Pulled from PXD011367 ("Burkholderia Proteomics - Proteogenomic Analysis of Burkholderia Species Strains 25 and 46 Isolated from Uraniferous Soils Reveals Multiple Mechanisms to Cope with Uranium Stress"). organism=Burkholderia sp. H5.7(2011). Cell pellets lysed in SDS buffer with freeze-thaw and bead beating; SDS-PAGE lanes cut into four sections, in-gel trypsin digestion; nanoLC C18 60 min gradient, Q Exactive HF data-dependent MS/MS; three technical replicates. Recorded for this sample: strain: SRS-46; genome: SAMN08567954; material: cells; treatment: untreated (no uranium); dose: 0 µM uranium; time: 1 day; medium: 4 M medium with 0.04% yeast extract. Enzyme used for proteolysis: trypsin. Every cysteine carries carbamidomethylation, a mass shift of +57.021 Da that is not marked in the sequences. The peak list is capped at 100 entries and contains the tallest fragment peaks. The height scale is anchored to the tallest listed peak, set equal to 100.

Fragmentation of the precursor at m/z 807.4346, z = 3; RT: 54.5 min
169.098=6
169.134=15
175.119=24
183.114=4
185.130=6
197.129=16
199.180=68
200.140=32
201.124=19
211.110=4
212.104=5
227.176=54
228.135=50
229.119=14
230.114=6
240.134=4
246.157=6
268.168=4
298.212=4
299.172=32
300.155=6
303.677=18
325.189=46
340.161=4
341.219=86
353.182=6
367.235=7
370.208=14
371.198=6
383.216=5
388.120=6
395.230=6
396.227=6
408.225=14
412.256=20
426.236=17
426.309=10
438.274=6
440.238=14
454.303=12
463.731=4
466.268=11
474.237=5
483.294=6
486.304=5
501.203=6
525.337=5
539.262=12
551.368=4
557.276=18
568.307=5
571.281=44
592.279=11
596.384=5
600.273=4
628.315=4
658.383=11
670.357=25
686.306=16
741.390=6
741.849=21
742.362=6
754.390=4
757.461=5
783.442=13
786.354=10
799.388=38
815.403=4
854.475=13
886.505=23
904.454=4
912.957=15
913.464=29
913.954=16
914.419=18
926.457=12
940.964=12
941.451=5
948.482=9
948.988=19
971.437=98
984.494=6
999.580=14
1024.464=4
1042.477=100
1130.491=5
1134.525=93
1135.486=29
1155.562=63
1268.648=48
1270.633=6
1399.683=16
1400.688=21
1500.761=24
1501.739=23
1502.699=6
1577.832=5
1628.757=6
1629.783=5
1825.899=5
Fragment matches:
ion	m/z
internal AP	169.10
internal PV-CO	169.13
y1	175.12
internal LA	185.13
internal PV	197.13
a2	199.18
internal LN-CO	200.14
internal DL-CO	201.12
internal QT-H2O	212.10
b2	227.18
internal LN	228.14
internal DL	229.12
internal QT	230.11
internal AAP	240.13
y2	246.16
internal APV	268.17
internal LLA	298.21
internal NLA	299.17
internal PVQ	325.19
b3	341.22
internal NLAA	370.21
y3	383.22
internal APVQ	396.23
internal LNLA	412.26
internal PVQT	426.24
a4	426.31
y4	440.24
b4	454.30
internal QTML	474.24
b5	525.34
internal PVQTM	557.28
y5	571.28
b6	596.38
internal PVQTML	670.36
y6	686.31
y14-NH3²⁺	742.36
y7	799.39
y17-NH3²⁺	904.45
y17²⁺	912.96
y17²⁺+i	913.46
y8	914.42
y18²⁺	948.48
y18²⁺+i	948.99
y9	971.44
y10-H2O	1024.46
y10	1042.48
y11	1155.56
y12	1268.65
y13	1399.68
y13+i	1400.69
First choice: LLNLAAPVQTMLLAGDLDMGHAR
Probability correct: 99%
Alternatives: none close
PTMs: none
Calculated mass: 2419.2716 Da
Bonds covered: 18 of 22
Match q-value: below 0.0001
Measured neutral mass: 2419.282 Da
Order taken from the database: P7-T10